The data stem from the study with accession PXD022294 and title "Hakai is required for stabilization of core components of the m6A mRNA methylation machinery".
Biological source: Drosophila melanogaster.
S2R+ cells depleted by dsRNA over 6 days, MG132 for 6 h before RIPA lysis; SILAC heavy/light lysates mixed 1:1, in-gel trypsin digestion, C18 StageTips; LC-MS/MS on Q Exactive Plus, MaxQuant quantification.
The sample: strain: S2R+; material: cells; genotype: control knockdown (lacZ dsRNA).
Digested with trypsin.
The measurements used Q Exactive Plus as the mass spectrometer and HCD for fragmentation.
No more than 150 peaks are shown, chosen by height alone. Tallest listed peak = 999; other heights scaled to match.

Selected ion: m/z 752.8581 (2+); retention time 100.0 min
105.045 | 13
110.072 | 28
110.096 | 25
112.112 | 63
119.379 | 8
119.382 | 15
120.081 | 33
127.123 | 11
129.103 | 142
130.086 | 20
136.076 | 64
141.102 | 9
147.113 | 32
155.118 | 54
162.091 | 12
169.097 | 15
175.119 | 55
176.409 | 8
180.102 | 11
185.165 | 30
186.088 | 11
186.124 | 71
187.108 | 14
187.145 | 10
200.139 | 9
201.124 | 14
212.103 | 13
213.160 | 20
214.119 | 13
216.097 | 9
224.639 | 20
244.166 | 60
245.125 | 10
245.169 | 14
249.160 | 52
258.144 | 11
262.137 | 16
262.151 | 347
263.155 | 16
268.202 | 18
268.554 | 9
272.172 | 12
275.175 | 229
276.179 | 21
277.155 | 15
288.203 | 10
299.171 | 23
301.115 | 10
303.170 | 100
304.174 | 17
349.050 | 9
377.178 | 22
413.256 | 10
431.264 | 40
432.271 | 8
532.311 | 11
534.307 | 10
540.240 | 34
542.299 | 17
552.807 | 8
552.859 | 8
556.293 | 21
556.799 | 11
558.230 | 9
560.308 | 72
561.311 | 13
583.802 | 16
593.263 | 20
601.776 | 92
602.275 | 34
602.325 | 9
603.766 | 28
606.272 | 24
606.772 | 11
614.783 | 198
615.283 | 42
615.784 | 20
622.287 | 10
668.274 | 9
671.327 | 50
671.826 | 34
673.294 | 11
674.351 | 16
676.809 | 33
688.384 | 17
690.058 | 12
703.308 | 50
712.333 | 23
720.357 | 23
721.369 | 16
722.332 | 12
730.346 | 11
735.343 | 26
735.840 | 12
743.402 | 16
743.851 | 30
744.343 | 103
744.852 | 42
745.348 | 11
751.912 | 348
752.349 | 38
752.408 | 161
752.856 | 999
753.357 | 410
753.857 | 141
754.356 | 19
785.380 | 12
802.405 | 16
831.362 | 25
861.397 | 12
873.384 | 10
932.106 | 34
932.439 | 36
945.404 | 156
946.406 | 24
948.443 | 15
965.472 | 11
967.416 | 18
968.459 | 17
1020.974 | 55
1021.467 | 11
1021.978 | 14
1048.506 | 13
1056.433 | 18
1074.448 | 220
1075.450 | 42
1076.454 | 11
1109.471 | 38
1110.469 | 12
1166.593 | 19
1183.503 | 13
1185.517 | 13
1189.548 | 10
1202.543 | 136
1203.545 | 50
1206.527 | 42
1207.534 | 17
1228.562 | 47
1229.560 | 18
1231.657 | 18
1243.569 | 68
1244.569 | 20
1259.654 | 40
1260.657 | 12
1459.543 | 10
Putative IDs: unidentified